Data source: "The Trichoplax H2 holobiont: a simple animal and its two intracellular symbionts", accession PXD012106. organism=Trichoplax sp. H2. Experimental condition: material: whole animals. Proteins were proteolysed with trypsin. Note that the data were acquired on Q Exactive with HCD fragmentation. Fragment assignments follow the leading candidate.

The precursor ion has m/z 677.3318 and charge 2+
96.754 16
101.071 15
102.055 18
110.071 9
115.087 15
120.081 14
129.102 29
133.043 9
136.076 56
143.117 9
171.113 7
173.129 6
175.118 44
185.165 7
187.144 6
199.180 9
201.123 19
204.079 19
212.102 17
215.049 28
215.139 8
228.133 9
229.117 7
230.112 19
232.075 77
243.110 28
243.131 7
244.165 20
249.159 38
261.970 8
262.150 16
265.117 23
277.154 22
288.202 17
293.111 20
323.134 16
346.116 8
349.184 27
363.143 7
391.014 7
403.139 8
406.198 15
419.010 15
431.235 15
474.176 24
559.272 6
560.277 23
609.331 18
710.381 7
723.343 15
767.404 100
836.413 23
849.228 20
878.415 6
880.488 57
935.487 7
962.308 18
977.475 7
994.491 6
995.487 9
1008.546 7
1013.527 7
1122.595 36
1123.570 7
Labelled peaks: 101.07 -> imm. Q, 120.08 -> imm. F, 133.04 -> imm. C(cam), 175.12 -> y1, 204.08 -> a2, 232.08 -> b2, 262.15 -> y2, 346.12 -> b3, 349.18 -> y3, 403.14 -> C(cam)NQ internal, 474.18 -> b4, 609.33 -> y5, 710.38 -> y6, 767.40 -> y7, 880.49 -> y8, 1008.55 -> y9, 1122.60 -> y10
Candidates:
#1 AC(cam)NQLGTFLSSR | 0.99
Modifications: carbamidomethylation on C2; Formula: C56H92N18O19S; Calculated monoisotopic mass: 1352.6507 Da; Precursor mass error: -1.2 ppm; Explained intensity: 41%; Bonds covered: 9 of 11; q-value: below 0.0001; Source protein: AP-2 complex subunit alpha (TRIADDRAFT_19420, B3RL03); Location: 329-340